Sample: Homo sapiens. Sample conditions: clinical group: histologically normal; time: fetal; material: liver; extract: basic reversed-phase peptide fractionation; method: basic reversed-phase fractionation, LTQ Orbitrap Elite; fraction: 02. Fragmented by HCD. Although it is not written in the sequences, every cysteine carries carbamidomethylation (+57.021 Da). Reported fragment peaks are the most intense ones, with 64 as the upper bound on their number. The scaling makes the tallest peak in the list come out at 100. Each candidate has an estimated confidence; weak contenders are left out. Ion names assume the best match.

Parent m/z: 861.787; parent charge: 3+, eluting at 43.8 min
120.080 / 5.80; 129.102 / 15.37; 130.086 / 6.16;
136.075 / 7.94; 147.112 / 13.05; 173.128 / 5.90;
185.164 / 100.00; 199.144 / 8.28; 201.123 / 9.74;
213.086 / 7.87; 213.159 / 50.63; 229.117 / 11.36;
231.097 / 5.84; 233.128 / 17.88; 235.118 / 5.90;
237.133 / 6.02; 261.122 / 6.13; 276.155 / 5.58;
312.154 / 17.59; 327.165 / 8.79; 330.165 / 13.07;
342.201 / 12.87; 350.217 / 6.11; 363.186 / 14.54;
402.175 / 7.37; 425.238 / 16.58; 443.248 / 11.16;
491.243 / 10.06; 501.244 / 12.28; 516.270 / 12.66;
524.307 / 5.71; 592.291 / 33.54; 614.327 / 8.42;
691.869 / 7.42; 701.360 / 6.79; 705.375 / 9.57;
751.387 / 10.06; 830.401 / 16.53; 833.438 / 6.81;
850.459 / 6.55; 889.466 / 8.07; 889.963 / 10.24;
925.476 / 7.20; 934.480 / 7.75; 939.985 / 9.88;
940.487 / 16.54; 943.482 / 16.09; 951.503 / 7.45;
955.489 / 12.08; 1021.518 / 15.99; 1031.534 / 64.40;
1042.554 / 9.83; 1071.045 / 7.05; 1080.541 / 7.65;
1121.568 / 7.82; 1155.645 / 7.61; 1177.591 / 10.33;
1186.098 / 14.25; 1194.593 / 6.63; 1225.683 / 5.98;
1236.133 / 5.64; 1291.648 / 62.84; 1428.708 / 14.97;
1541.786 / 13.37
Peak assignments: 147.112 [y1+]; 276.155 [y2+]; 363.186 [y3+]; 491.243 [y4+]; 592.291 [y5+]; 833.438 [y7+]; 934.480 [y8+]; 1031.534 [y9+]; 516.270 [y9++]; 1194.593 [y10+]; 1291.648 [y11+]; 1428.708 [y12+]; 1541.786 [y13+]; 889.466 [y15++]; 1021.518 [y17++]; 1071.045 [y18++]; 1121.568 [y19++]; 1186.098 [y20++]; 213.159 [b2+]; 342.201 [b3+]; 443.248 [b4+]; 705.375 [b6+]; 943.482 [b8+]; 1042.554 [b9+]; 1155.645 [b10+]; 939.985 [b16++]; 129.102 [y1-H2O+]; 130.086 [y1-NH3+]; 425.238 [b4-H2O+]; 524.307 [b5-H2O+]; 925.476 [b8-H2O+]; 185.164 [a2+]; 173.128 [int TV-CO]; 201.123 [int TV]; 213.086 [int ET-H2O]; 229.117 [int VE]; 231.097 [int ET]; 233.128 [int PY-CO]; 235.118 [int HP]; 237.133 [int HV]; 261.122 [int PY]; 312.154 [int VET-H2O]; 327.165 [int PTQ]; 330.165 [int VET]; 350.217 [int HVL]; 402.175 [int YTH]; 501.244 [int VYTH]; 136.075 [imm(Y)]; 889.963 [y15++ iso1]; 940.487 [b16++ iso1]
Interpretation: IVETVYTHVLHPYPTQITQSEK
Certainty: 99%
Modifications: none; Molecular formula: C118H183N29O36; Calculated mass: 2582.3381 Da; Protein: Dolichyl-diphosphooligosaccharide--protein glycosyltransferase subunit 1 (RPN1, P04843); Protein positions: 130-151; Organism: Homo sapiens; Precursor neutral mass: 2582.339 Da